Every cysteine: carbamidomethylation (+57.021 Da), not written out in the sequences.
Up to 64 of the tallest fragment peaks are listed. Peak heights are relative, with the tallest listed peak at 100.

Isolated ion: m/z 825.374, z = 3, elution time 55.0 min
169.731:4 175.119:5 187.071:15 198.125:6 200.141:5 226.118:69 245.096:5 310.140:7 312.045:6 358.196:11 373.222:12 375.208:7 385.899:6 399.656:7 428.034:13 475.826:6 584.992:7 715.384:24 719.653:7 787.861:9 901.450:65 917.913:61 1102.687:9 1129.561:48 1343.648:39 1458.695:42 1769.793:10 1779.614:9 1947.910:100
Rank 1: DADPQINFDDVDLDADEGRPTR, probability 90%
PTMs: none; Chemical formula: C102H156N30O42; Monoisotopic mass: 2473.0993 Da; Precursor neutral mass: 2473.100 Da
Marked peaks:
  1947.910 y17
  226.118 int PQ
  901.450 y8
  917.913 y16++
  1129.561 y10
  1458.695 y13
  1343.648 y12
  715.384 y6
  187.071 b2
  373.222 y3
  358.196 y6++
  198.125 int PQ-CO
  175.119 y1

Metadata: Runs appear to be phosphoproteomic analyses (HAMMOC phosphopeptide enrichment) of Klebsiella pneumoniae and a magA-related sample. Digested with trypsin.